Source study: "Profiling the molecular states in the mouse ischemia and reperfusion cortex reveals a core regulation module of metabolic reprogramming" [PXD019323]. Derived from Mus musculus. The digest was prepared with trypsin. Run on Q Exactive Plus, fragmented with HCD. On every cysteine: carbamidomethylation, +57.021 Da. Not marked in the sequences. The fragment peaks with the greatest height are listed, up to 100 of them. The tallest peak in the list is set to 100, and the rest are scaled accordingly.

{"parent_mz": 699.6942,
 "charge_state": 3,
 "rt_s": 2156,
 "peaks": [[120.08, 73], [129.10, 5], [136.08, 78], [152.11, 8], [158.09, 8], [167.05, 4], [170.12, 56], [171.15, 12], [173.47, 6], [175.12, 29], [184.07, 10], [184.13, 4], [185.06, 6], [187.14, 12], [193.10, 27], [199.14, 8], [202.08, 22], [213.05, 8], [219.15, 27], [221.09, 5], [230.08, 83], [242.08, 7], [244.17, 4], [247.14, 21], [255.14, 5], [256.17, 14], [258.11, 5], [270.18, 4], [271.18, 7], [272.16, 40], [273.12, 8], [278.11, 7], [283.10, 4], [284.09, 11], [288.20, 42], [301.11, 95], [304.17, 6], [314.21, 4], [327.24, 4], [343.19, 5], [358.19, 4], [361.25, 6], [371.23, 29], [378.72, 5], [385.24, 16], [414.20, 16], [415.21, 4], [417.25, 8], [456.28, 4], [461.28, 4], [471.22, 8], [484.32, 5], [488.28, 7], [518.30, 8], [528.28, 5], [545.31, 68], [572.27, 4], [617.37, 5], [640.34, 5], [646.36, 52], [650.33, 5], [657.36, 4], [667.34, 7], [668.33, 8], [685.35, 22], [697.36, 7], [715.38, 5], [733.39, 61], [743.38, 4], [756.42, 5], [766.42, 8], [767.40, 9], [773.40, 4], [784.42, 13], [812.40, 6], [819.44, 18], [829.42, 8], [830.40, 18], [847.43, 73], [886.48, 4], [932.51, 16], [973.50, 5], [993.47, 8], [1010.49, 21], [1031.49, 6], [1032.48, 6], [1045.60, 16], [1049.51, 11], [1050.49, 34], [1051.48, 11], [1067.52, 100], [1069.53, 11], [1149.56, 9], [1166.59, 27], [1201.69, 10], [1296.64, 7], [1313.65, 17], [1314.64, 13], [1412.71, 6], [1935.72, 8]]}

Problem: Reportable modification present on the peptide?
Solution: Yes, this peptide has hydroxyisobutyrylation on K6.

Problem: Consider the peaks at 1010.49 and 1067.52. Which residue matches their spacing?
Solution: Delta = 57.03; match: glycine (G) (residue mass 57.02).

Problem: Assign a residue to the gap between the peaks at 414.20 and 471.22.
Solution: The distance between the peaks is 57.02, which fits the residue mass of glycine (G), 57.02.

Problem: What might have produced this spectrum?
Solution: NDAIGK(hib)VFVGYNSTGAELR - 0.90

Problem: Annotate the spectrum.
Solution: 1067.52 y10, 301.11 b3, 230.08 b2, 136.08 Y immonium, 847.43 y8, 120.08 F immonium, 545.31 y5, 733.39 y7, 646.36 y6, 288.20 y2, 272.16 GK(hib) internal, 1050.49 y10-NH3, 175.12 y1, 371.23 GK(hib)V internal, 193.10 GY-CO internal, 219.15 VF-CO internal, 685.35 b6, 202.08 a2, 1010.49 y9, 247.14 VF internal, 830.40 y8-NH3, 1313.65 y12, 385.24 IGK(hib) internal, 414.20 b4, 784.42 b7, 1049.51 y10-H2O, 284.09 b3-NH3, 1149.56 y11-NH3, 767.40 b7-NH3, 273.12 a3, 471.22 b5, 829.42 y8-H2O, 993.47 y9-NH3, 668.33 b6-NH3, 158.09 y1-NH3, 417.25 y3, 766.42 b7-H2O, 518.30 GK(hib)VF internal, 213.05 b2-NH3, 667.34 b6-H2O, 278.11 YN internal, 488.28 y4, 271.18 y2-NH3, 1296.64 y12-NH3, 1412.71 y13, 304.17 FVG internal, 258.11 GAE internal, 715.38 y7-H2O, 528.28 y5-NH3, 484.32 IGK(hib)V internal, 221.09 GY internal, 415.21 y8-H2O++, 456.28 AIGK(hib) internal, 358.19 y7-H2O++, 461.28 K(hib)VF internal, 314.21 K(hib)V internal, 244.17 GK(hib)-CO internal, 283.10 b3-H2O, 657.36 a6

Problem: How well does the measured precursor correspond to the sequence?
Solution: The error is +3.3 ppm, given a calculated m/z of 699.6919.

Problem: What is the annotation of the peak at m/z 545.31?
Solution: That's y5 at m/z 545.31, in other words the last 5 residues (GAELR), charge 1+.

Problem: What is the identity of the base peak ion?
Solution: m/z 1067.52 is identified as y10, representing the last 10 residues (GYNSTGAELR), charge 1+.

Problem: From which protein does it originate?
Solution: Synaptotagmin-1 (Syt1, P46096), residues 370 to 388.